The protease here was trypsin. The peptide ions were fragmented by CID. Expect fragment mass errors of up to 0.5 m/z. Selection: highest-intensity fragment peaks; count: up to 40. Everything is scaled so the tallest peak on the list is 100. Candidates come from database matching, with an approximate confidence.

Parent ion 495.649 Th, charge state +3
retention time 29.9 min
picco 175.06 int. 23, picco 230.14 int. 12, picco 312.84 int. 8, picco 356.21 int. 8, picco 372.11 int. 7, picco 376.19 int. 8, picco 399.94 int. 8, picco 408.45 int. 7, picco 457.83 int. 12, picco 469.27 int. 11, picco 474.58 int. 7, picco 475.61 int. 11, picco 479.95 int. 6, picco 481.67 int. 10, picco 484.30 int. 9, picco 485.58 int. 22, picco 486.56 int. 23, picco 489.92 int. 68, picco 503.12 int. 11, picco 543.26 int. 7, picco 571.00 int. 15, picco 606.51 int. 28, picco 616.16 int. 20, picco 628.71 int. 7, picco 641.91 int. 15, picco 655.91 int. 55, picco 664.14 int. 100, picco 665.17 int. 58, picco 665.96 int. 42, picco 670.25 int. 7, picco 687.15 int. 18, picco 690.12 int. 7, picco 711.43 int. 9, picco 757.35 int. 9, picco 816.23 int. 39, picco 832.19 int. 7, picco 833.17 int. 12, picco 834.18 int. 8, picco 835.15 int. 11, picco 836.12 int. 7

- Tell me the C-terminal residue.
  Arginine (R).

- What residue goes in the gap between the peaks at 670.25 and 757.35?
  The observed gap, 87.10, agrees with the residue mass of serine (S), 87.03.

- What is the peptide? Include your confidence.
  [TMT6plex]-GINGVSPK[TMT6plex]VR
Confidence: near certain

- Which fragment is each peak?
  175.06 -> y_1 | 372.11 -> a_2 | 408.45 -> y_5++ | 457.83 -> y_6++ | 486.56 -> y_7++ | 489.92 -> p-H2O+++ | 606.51 -> b_8++ | 655.91 -> b_9++ | 670.25 -> b_5 | 711.43 -> y_4-NH3 | 757.35 -> b_6

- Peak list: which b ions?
  b5, b6, b8 and b9.

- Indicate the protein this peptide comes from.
  Large ribosomal subunit protein uL30 (Rpl7, P14148), residues 119 to 128.

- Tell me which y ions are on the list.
  y1, y5, y6 and y7.

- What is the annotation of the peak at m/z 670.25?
  m/z 670.25, ion b_5, the first 5 residues (GINGV), charge 1+.